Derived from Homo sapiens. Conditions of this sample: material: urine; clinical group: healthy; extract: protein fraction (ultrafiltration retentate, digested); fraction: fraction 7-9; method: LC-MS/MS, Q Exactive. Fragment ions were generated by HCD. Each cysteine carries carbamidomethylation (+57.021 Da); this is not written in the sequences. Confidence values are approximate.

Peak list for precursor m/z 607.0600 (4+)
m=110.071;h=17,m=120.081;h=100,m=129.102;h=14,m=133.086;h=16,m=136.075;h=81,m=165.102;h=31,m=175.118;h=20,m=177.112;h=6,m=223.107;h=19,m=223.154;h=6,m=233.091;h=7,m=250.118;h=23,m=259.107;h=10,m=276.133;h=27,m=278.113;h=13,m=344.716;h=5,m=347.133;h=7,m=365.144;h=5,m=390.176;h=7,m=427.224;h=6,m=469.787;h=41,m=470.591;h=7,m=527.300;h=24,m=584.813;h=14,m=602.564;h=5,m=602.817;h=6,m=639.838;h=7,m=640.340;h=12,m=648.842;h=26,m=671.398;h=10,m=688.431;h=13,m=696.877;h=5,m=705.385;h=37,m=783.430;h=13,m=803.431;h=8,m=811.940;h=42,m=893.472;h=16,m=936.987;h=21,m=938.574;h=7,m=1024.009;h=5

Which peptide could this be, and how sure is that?
1) FQNYSYGGVIQDDHIPFLRR (confidence 0.99)

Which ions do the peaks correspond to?
ion	m/z
imm(H)	110.071
imm(F)	120.081
imm(Y)	136.075
y1	175.118
internal NY-CO	250.118
b2-NH3	259.107
b2	276.133
internal NY	278.113
y5++	344.716
internal NYS-H2O	347.133
internal NYS	365.144
b3	390.176
y7++	469.787
y11+++	470.591
y8++	527.300
y9++	584.813
y10-H2O++	639.838
y10++	648.842
y5-NH3	671.398
y11-NH3++	696.877
y11++	705.385
y13++	783.430
y14-NH3++	803.431
y14++	811.940
y15++	893.472
y16++	936.987
y7	938.574

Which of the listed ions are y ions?
y1, y5, y7, y8, y9, y10, y11, y13, y14, y15 and y16.

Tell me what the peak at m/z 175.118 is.
Ion: y1. m/z: 175.118. Corresponds to the last residue (R), charge 1+.